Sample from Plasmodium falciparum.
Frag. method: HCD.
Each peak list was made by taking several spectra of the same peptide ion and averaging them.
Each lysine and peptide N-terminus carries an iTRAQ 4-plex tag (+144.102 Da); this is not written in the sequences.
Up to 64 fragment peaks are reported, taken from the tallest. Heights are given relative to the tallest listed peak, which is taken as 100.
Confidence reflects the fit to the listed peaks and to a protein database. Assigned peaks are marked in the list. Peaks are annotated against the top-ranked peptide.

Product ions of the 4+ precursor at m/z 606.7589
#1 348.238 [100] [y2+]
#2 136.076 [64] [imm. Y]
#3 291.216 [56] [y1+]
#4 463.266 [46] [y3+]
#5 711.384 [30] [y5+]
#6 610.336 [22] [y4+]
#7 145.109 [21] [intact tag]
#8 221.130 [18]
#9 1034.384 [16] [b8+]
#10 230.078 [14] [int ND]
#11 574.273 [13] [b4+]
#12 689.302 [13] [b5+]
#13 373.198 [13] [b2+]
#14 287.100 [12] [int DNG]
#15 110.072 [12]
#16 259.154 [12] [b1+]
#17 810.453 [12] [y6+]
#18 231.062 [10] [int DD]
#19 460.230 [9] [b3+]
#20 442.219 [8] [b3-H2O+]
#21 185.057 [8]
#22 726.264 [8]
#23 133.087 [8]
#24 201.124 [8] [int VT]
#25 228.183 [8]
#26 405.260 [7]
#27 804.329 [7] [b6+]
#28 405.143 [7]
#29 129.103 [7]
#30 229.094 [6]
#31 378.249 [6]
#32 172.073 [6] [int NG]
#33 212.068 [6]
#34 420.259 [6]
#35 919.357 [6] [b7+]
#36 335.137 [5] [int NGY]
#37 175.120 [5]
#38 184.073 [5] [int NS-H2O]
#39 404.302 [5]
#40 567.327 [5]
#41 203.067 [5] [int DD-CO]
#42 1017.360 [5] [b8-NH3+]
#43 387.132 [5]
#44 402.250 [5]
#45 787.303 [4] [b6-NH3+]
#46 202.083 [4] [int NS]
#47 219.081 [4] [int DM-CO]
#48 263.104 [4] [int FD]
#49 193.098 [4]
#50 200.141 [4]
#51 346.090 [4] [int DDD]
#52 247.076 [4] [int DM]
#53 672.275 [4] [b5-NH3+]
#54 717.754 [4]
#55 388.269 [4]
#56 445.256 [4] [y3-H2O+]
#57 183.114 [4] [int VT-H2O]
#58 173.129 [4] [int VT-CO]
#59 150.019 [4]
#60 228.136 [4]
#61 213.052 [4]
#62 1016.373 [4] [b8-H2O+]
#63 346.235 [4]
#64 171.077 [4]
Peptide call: NNSNDDDDMDNGYVTFDGK (99%)
Elemental formula: C93[13C]6H146N26[15N]2O41S
Share of listed intensity explained: 77%
Residues the ladder does not order: M9-Y13